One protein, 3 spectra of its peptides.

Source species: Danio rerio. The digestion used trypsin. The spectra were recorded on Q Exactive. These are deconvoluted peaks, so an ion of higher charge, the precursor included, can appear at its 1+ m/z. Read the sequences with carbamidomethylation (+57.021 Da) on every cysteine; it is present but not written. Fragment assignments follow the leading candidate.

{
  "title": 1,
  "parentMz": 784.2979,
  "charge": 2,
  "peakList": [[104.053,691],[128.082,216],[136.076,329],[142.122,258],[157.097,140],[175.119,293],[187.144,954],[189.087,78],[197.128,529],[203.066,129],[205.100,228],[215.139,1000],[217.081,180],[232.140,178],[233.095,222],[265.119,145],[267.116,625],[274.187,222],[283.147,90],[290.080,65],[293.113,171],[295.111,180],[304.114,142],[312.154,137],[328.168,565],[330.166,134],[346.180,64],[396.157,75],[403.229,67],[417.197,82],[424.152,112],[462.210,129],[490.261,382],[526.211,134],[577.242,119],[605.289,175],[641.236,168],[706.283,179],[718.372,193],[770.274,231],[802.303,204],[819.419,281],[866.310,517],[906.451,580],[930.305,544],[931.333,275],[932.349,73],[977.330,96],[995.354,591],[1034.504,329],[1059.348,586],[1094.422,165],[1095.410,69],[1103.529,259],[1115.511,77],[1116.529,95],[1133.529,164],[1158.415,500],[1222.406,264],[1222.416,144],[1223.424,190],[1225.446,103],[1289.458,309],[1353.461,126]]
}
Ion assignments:
175.119  y1 +R
232.140  y2 +G
526.211  y4 +M(+15.99)M(+15.99)
641.236  y5 +D
770.274  y6 +E
930.305  y7 +C
1059.348  y8 +E
1222.416  y9 +Y
1353.461  y10 +M
215.139  b2 +IT
346.180  b3 +M
462.210  y4-CH4SO
577.242  y5-CH4SO
706.283  y6-CH4SO
866.310  y7-CH4SO
995.354  y8-CH4SO
1158.415  y9-CH4SO
1289.458  y10-CH4SO
197.128  b2-H2O
328.168  b3-H2O
187.144  a2
396.157  TMY internal
424.152  MYE internal
104.053  M immonium
136.076  Y immonium
1223.424  y9 isotope
Best hit: ITMYECEDM(+15.99)M(+15.99)GR - 99%

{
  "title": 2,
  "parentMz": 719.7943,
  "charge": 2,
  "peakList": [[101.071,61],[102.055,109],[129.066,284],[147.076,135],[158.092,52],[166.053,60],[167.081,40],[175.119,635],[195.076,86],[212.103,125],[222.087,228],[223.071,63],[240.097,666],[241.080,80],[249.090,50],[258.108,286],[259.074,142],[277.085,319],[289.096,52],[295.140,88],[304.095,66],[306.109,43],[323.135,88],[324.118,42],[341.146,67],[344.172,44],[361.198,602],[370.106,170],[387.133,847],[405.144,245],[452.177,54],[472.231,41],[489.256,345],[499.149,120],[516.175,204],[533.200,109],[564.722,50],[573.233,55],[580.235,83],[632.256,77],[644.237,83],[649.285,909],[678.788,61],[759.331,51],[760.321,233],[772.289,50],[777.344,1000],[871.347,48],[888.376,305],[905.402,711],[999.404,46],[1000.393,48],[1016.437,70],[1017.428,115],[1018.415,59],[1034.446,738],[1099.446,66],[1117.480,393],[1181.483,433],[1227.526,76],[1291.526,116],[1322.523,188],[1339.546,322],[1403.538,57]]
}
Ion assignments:
175.119  y1 +R
361.198  y2 +W
489.256  y3 +Q
649.285  y4 +C
777.344  y5 +Q
905.402  y6 +Q
1034.446  y7 +E
1181.483  y8 +M(+15.99)
258.108  b2 +EQ
405.144  b3 +M(+15.99)
158.092  y1-NH3
344.172  y2-NH3
472.231  y3-NH3
632.256  y4-NH3
760.321  y5-NH3
888.376  y6-NH3
1016.437  y7-H2O
1017.428  y7-NH3
1117.480  y8-CH4SO
1291.526  y9-H2O
240.097  b2-H2O
241.080  b2-NH3
341.146  b3-CH4SO
387.133  b3-H2O
516.175  b4-H2O
644.237  b5-H2O
772.289  b6-H2O
102.055  a1
249.090  M(+15.99)E-CO internal
259.074  M(+15.99)E-H2O internal
277.085  M(+15.99)E internal
289.096  QC internal
533.200  QM(+15.99)EQ internal
101.071  Q immonium
Best hit: EQM(+15.99)EQQCQWR - 99%

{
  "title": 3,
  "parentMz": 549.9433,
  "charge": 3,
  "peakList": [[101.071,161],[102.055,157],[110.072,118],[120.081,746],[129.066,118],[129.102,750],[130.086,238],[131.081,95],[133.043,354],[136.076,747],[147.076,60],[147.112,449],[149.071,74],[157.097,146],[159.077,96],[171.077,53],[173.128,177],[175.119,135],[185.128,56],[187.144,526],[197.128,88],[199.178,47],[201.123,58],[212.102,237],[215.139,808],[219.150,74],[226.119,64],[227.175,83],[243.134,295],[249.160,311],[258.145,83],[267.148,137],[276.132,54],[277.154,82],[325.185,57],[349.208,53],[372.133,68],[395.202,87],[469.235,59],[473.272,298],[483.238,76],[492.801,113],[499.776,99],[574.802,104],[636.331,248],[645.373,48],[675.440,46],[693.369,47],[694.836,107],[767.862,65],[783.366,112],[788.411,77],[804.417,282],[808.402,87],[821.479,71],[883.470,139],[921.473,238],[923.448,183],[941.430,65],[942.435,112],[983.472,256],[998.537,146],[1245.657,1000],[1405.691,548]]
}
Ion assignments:
147.112  y1 +K
693.369  y5
808.402  y6 +D
921.473  y7 +L
574.802  y9++ +NI
1245.657  y10 +P
1405.691  y11 +C
469.235  y11+++
767.862  y12++ +E
243.134  b2 +LE
129.102  y1-H2O
130.086  y1-NH3
258.145  y2-NH3
694.836  y11-NH3++
215.139  a2
325.185  PNI internal
372.133  CPN internal
101.071  Q immonium
102.055  E immonium
120.081  F immonium
133.043  C(cam) immonium
Best hit: LECPNILDRDFQK - 99%

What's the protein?
Beta-crystallin A2 (cryba2a, Q6IQU2).

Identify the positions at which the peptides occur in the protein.
EQMEQQCQWR (5-14), LECPNILDRDFQK (32-44), ITMYECEDMMGR (108-119).

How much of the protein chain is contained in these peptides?
Coverage: 35 of 197 residues, 18%.